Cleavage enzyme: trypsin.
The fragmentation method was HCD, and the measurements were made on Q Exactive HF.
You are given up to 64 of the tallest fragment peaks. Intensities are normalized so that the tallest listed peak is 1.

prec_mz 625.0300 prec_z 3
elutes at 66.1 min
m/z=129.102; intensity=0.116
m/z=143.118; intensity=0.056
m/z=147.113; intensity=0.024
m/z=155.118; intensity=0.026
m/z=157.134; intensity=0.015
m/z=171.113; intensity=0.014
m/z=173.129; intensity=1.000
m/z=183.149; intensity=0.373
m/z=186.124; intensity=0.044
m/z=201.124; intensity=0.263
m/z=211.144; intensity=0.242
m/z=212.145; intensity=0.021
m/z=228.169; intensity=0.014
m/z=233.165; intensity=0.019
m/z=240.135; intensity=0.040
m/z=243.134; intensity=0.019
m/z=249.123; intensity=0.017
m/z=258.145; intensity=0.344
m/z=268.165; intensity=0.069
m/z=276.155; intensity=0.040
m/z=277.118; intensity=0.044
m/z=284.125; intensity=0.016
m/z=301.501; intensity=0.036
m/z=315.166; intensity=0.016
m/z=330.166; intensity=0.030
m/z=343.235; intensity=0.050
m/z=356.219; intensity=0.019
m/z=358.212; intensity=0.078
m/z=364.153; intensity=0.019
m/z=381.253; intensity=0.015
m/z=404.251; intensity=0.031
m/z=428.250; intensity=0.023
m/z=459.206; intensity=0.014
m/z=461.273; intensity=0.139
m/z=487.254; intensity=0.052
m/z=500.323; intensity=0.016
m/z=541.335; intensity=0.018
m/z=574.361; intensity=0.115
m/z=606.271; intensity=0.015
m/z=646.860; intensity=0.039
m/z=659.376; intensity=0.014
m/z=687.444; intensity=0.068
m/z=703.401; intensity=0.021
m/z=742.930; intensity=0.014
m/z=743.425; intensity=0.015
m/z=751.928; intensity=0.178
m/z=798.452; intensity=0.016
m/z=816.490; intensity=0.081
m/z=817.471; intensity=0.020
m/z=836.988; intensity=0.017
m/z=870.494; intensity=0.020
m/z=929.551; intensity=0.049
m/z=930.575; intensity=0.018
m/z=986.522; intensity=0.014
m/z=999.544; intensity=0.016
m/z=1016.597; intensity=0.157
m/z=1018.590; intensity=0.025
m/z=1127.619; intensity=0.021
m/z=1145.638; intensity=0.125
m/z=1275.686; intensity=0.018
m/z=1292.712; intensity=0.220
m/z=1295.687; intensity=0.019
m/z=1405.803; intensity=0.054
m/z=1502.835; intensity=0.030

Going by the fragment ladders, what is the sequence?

Given a precursor m/z of 625.0300 and a charge of 3+, the neutral mass equals 1872.068 Da.

y ladder, read from the C-terminal end, beginning with water plus a proton (19.018):
y1 147.113: +128.095 = K
y2 276.155: +129.042 = E
y3 404.251: +128.096 = K
y4 461.273: +57.022 = G
y5 574.361: +113.088 = L/I
y6 687.444: +113.083 = L/I
y7 816.490: +129.046 = E
y9 1016.597: +200.107 = tentatively L/I + S, or T + V, order unknown
y10 1145.638: +129.041 = E
y11 1292.712: +147.074 = F
y12 1405.803: +113.091 = L/I
Last y ion to whole peptide (MH+): 467.27 = an unresolved gap

We read the b series from the N-terminus, starting from a proton (1.007):
b2 201.124: +200.117 = tentatively L/I + S, or T + V, order unknown
b3 258.145: +57.021 = G

From b 258.145, y 1405.803 and the neutral mass: 210.13 = tentatively L/I + P, order unknown

Partial sequence: {200.117}G{210.13}LFE{200.107}ELLGKEK. I and L are not distinguished.

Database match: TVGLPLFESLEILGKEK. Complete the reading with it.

200.117 Da is TV, whose residues add up to 200.116.
210.13 Da is LP, whose residues add up to 210.137.
200.107 Da is SL, whose residues add up to 200.116.
Peptide mass: 1872.061 Da (calculated).

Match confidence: 0.99
Interpreted peaks: y1-H2O 129.10, internal-GL-CO 143.12, y1 147.11, internal-GL 171.11, a2 173.13, internal-LP-CO 183.15, internal-GK 186.12, b2 201.12, internal-LP 211.14, internal-LP 13C 212.15, b3-H2O 240.14, internal-LE 243.13, internal-FE-CO 249.12, b3 258.15, internal-GLP 268.17, y2 276.16, internal-FE 277.12, internal-GKE 315.17, internal-ESL 330.17, internal-LEI 356.22, internal-PLF 358.21, internal-FES 364.15, internal-GLPL 381.25, y3 404.25, internal-LGKE 428.25, internal-ESLE 459.21, y4 461.27, internal-PLFE 487.25, y5 574.36, y11++ 646.86, y6 687.44, y12++ 703.40, y13-H2O++ 742.93, y13-H2O++ 13C 743.43, y13++ 751.93, y7 816.49, y15++ 836.99, y9 1016.60, y10 1145.64, y11-NH3 1275.69, y11 1292.71, y12 1405.80, y13 1502.84